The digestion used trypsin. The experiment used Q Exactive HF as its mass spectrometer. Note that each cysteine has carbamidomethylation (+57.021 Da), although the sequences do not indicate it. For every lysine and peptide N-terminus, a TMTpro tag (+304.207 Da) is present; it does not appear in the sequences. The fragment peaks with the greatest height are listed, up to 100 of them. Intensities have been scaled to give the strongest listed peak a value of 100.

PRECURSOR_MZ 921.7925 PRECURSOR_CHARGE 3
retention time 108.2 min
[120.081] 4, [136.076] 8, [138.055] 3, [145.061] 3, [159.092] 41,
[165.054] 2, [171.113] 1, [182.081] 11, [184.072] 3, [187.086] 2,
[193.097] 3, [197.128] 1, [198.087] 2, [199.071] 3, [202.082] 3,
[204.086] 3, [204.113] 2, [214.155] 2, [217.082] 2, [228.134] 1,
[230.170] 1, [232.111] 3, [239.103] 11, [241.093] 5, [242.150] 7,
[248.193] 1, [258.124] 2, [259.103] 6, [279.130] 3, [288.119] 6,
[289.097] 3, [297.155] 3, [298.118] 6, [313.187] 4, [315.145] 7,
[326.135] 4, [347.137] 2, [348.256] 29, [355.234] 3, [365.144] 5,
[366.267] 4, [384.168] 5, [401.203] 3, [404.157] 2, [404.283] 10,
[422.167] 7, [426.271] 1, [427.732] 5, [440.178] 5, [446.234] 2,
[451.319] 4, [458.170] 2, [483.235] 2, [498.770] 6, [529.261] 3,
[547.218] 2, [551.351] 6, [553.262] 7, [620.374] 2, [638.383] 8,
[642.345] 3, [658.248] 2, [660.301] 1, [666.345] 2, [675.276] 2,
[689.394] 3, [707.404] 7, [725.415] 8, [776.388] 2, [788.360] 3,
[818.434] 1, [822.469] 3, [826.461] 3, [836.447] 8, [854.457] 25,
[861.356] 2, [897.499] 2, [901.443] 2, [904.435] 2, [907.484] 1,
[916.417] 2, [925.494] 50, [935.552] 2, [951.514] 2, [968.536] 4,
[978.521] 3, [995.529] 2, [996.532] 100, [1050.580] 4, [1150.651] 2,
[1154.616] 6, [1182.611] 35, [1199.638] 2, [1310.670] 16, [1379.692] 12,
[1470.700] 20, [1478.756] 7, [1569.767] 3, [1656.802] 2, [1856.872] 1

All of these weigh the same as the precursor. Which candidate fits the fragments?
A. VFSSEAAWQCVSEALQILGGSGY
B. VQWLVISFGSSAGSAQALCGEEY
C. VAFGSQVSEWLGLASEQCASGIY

Chosen: A (VFSSEAAWQCVSEALQILGGSGY). The b and y ions that match come to 21 for A, 2 for B and 2 for C.

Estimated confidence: 99%
Matched peaks: 120.081 -> imm. F | 136.076 -> imm. Y | 145.061 -> int(GS) | 159.092 -> imm. W | 171.113 -> int(LG) | 182.081 -> y1 | 184.072 -> int(GGS-H2O) | 199.071 -> int(SE-H2O) | 202.082 -> int(GGS) | 214.155 -> int(LQ-CO) | 217.082 -> int(SE) | 228.134 -> int(LGG) | 239.103 -> y2 | 242.150 -> int(LQ) | 258.124 -> int(AW) | 259.103 -> int(GGSG) | 288.119 -> int(SEA) | 289.097 -> int(QC) | 313.187 -> int(ALQ) | 315.145 -> int(WQ) | 326.135 -> y3 | 347.137 -> int(CVS) | 355.234 -> int(LQI) | 365.144 -> y4-H2O | 401.203 -> int(SEAL) | 404.283 -> b1 | 422.167 -> y5-H2O | 426.271 -> int(ALQI) | 440.178 -> y5 | 551.351 -> b2 | 553.262 -> y6 | 620.374 -> b3-H2O | 638.383 -> b3 | 666.345 -> y7 | 707.404 -> b4-H2O | 725.415 -> b4 | 776.388 -> y8-H2O | 826.461 -> a5 | 836.447 -> b5-H2O | 854.457 -> b5 | 897.499 -> a6 | 907.484 -> y9 | 925.494 -> b6 | 968.536 -> a7 | 978.521 -> y10 | 996.532 -> b7 | 1154.616 -> a8 | 1182.611 -> b8 | 1310.670 -> b9 | 1470.700 -> b10 | 1569.767 -> b11 | 1656.802 -> b12 | 1856.872 -> b14